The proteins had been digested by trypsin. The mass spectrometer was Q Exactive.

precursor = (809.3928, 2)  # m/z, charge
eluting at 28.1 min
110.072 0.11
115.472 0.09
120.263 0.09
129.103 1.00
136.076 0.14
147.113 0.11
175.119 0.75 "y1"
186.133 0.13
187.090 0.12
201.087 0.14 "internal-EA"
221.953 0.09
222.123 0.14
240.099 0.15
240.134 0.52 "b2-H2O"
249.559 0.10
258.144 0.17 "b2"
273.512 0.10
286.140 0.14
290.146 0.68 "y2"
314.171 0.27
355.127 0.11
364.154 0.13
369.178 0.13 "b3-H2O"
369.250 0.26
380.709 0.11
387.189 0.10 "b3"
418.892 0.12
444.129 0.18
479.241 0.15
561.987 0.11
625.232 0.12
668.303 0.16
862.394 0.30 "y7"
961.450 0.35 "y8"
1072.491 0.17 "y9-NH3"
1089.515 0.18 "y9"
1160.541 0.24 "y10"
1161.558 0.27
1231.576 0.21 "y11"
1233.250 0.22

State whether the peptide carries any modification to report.
Nope.

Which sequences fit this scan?
EKEAAQVSQELDDR, probability 99%

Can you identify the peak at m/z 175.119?
The identity of the m/z 175.119 peak is y1: the last residue (R), charge 1+.